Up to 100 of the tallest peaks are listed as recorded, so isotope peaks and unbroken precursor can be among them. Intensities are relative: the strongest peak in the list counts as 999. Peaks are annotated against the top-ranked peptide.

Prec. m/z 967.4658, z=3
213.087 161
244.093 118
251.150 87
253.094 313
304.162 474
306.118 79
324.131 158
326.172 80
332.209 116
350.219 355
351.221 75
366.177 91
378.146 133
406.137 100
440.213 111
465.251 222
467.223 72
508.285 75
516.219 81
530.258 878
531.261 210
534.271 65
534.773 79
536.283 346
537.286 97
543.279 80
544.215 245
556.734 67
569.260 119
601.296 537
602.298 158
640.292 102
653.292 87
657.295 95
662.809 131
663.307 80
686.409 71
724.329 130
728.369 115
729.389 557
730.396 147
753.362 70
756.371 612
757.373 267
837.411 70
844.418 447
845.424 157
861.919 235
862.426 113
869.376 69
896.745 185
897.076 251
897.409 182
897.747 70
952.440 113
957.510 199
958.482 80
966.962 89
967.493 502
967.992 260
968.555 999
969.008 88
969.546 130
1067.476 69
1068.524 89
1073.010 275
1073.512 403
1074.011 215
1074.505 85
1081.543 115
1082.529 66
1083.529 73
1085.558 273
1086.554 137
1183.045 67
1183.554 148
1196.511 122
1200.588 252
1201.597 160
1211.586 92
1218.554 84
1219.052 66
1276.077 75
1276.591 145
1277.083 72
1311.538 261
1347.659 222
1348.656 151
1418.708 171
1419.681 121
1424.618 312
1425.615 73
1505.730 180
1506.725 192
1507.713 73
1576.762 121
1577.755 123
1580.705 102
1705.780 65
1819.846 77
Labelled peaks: [(304.162, "y2"), (530.258, "y4"), (601.296, "y5"), (729.389, "y6"), (844.418, "y7"), (957.510, "y8"), (1085.558, "y9"), (543.279, "y9 2+"), (1200.588, "y10"), (1347.659, "y11"), (1418.708, "y12"), (1505.730, "y13"), (753.362, "y13 2+"), (1576.762, "y14"), (1705.780, "y15"), (1819.846, "y16"), (1183.045, "y20 2+"), (1218.554, "y21 2+"), (1276.077, "y22 2+"), (896.745, "y23 3+"), (350.219, "b3"), (465.251, "b4"), (536.283, "b5"), (1081.543, "b9"), (662.809, "b11 2+"), (1068.524, "y9-NH3"), (534.271, "y9-H2O 2+"), (534.773, "y9-NH3 2+"), (1183.554, "y10-NH3"), (332.209, "b3-H2O"), (508.285, "a5"), (244.093, "NE internal"), (251.150, "LH internal"), (253.094, "HD internal"), (324.131, "HDA internal"), (366.177, "LHD internal"), (351.221, "b3 13C"), (531.261, "y4 13C"), (537.286, "b5 13C"), (602.298, "y5 13C"), (663.307, "b11 2+ 13C"), (730.396, "y6 13C"), (845.424, "y7 13C"), (897.076, "y23 3+ 13C"), (897.409, "y23 3+ 13C2"), (897.747, "y23 3+ 13C3"), (1086.554, "y9 13C"), (1201.597, "y10 13C"), (1219.052, "y21 2+ 13C"), (1348.656, "y11 13C"), (1506.725, "y13 13C"), (1577.755, "y14 13C")]
Sequence: VLHDAYPD(+57.02)LNEASAFDQIDKAPEER (confidence 0.65)
Observed mass: 2899.376 Da

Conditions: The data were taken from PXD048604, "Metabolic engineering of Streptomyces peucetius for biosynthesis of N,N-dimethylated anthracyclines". This one is from Streptomyces peucetius subsp. caesius. The digestion used trypsin. The spectra come from Q Exactive HF, and fragmentation was by HCD.